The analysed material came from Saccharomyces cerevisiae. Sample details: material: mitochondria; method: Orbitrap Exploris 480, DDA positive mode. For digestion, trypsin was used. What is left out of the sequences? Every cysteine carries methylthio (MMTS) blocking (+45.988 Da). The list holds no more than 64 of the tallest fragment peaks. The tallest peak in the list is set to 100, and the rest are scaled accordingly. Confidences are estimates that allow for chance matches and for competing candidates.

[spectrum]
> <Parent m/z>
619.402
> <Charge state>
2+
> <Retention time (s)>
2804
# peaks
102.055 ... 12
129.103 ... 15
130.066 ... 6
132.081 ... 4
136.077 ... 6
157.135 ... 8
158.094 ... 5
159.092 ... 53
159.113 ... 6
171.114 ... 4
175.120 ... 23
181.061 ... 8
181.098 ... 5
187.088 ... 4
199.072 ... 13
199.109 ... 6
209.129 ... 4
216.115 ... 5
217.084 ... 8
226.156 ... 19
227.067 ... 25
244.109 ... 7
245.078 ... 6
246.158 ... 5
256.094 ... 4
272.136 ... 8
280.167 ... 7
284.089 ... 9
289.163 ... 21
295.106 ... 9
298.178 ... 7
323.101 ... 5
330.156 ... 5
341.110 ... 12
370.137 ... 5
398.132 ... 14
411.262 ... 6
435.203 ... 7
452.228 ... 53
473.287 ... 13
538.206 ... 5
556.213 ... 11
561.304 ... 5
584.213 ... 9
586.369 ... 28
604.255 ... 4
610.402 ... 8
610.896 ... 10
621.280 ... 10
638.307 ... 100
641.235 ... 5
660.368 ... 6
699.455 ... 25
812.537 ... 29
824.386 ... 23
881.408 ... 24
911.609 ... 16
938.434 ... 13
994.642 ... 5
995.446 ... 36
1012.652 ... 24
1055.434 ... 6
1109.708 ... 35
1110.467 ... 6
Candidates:
1) KPTVLIIGALGR - 99%
Modified residues: none
Formula: C57H104N16O14
Intensity explained: 30%
Bonds covered: 8 of 11
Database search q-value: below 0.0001
Protein match: Saccharopine dehydrogenase [NAD(+), L-lysine-forming] (LYS1, P38998)
Location: 193-204
Protein's organism: Saccharomyces cerevisiae
Assigned peaks:
y1: 175.120
y5: 473.287
y6: 586.369
y7: 699.455
y8: 812.537
y9: 911.609
y10: 1012.652
y11: 1109.708
b2: 226.156
y1-NH3: 158.094
y10-H2O: 994.642
b2-NH3: 209.129
parent-H2O²⁺: 610.402
parent-NH3²⁺: 610.896
internal-PTV-H2O: 280.167
internal-PTV: 298.178
internal-PTVL: 411.262